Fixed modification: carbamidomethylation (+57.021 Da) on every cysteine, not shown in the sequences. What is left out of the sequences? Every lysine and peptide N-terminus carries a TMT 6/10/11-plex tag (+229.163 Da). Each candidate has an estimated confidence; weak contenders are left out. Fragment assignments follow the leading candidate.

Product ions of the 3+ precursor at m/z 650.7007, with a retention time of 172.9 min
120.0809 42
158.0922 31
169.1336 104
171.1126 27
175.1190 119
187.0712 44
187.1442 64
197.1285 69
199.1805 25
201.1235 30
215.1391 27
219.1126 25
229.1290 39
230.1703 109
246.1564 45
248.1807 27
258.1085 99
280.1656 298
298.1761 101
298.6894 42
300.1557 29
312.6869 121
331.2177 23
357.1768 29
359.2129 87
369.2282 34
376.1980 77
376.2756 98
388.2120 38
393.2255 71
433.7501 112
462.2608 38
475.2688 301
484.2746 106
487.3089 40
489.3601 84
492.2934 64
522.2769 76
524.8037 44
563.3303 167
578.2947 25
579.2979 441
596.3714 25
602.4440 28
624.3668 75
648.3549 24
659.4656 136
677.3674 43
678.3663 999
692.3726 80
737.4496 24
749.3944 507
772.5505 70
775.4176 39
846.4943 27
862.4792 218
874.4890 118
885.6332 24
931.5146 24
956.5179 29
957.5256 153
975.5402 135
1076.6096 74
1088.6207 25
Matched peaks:
imm(F): 120.0809
y1-NH3: 158.0922
internal VP-CO: 169.1336
internal IG: 171.1126
y1: 175.1190
internal GE: 187.0712
internal TL-CO: 187.1442
internal VP: 197.1285
internal VT: 201.1235
internal TL: 215.1391
internal FA: 219.1126
y2-NH3: 229.1290
cleaved tag: 230.1703
y2: 246.1564
internal GEA: 258.1085
internal PVT-H2O: 280.1656
internal PVT: 298.1761
internal IGE: 300.1557
a1: 331.2177
internal GEAV: 357.1768
b1: 359.2129
y3-NH3: 376.1980
y3: 393.2255
y4-NH3: 475.2688
y4: 492.2934
b2: 522.2769
y5: 563.3303
b3: 579.2979
b4: 678.3663
y6: 692.3726
y7: 749.3944
b5: 775.4176
a6: 846.4943
y8: 862.4792
b6: 874.4890
b7-H2O: 957.5256
b7: 975.5402
y10: 1076.6096
b8: 1088.6207
Candidate sequences:
1. EYGVPVTLIGEAVFAR - 99%
Calculated monoisotopic mass: 1949.0825 Da
Precursor mass error: -1.1 ppm
Share of listed intensity explained: 79%
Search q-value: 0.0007
Protein: 6-phosphogluconate dehydrogenase, decarboxylating (PGD, P52209)
Position in protein: 273-288
Protein's organism: Homo sapiens
Measured neutral mass: 1949.080 Da
Peptide ends: one end was not made by the enzyme

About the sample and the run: Taxon: Homo sapiens. The sample: material: lung tissue; clinical group: never-smoker lung adenocarcinoma without EGFR or ALK alteration; extract: tryptic peptides, high-pH reversed-phase fraction, global proteome; fraction: 5. Enzymatic digestion was performed using trypsin. The measurements used Q Exactive as the mass spectrometer and HCD for fragmentation.